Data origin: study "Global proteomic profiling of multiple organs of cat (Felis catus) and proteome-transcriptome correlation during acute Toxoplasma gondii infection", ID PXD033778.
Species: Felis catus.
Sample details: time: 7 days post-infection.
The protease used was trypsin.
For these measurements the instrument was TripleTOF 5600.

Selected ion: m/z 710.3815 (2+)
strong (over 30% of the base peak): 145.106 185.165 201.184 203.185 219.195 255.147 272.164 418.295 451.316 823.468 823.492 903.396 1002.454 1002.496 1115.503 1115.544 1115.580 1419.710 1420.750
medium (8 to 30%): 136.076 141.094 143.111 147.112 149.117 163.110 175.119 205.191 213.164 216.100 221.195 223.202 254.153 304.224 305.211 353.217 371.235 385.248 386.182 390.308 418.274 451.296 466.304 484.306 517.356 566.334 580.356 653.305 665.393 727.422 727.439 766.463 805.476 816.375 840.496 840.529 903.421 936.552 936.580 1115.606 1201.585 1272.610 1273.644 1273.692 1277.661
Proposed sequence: (itraq8)-LVSYSYMPR
Estimated confidence: secure
Chemical formula: C58[13C]7H102N15[15N]O17S
Monoisotopic mass: 1418.7535 Da
Precursor mass error: -3.5 ppm
Intensity explained: 21%
From protein: Epoxide hydrolase N-terminal domain-containing protein (EPHX1, A0ABI7WRD4)
Protein's organism: Felis catus
Annotated peaks: 136.076 [imm(Y)] | 175.119 [y1] | 255.147 [y2-NH3] | 305.211 [intact tag] | 386.182 [y3-NH3] | 390.308 [a1] | 418.295 [b1] | 517.356 [b2] | 653.305 [y5] | 816.375 [y6] | 903.396 [y7] | 1002.454 [y8]